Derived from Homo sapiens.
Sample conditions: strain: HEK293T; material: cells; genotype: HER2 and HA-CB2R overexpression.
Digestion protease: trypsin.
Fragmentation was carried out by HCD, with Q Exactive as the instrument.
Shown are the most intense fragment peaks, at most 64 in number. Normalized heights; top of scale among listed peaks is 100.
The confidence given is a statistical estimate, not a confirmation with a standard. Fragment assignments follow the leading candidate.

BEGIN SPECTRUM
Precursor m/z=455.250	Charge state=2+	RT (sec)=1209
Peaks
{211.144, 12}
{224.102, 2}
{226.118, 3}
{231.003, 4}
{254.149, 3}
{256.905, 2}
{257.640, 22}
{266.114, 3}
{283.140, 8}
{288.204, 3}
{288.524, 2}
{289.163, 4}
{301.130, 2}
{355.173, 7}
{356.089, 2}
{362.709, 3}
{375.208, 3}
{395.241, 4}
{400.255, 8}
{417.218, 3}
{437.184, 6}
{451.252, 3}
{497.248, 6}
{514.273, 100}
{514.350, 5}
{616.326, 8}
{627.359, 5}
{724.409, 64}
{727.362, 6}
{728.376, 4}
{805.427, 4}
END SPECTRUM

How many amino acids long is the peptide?
The peptide has 9 residues.

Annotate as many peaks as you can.
ion	m/z
int. PI	211.14
int. PQ	226.12
y5(2+)	257.64
b3-NH3	266.11
b3	283.14
y3	289.16
y7(2+)	362.71
y4	417.22
y5-NH3	497.25
y5	514.27
y6	627.36
y7	724.41

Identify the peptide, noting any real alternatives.
NAPIPQGGR
Assignment confidence: high

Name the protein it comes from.
Protein transport protein Sec23A (SEC23A, Q15436), residues 468 to 476.

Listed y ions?
y3, y4, y5, y6 and y7.

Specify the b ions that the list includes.
b3.

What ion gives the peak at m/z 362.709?
The identity of the m/z 362.709 peak is y7(2+): the last 7 residues (PIPQGGR), charge 2+.